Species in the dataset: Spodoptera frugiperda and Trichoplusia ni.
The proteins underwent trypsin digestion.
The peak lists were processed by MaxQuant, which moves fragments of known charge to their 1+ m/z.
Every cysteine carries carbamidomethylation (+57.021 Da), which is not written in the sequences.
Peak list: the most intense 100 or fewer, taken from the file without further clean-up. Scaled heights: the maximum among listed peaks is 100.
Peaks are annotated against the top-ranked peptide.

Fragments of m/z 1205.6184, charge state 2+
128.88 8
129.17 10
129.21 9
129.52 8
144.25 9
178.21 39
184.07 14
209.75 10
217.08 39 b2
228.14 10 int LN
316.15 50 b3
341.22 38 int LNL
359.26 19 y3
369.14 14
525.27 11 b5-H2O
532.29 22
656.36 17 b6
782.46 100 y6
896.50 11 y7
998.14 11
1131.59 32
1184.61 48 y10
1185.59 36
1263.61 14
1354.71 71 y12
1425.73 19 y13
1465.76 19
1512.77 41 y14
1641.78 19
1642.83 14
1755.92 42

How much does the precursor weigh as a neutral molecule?
The calculation (m/z − 1.00728) × 2 returns 2409.222 Da.

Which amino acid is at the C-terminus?
K (lysine).

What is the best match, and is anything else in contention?
SEVLNLLESAGLSNSNPYYIVK
Certainty: very likely, 90%

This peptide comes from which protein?
Structural maintenance of chromosomes protein (LOC118276240, A0A9R0DEU8, Spodoptera frugiperda), residues 119 to 140 (other genes whose proteins hold it: 1).

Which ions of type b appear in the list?
b2, b3 and b6.

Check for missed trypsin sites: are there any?
Zero missed sites.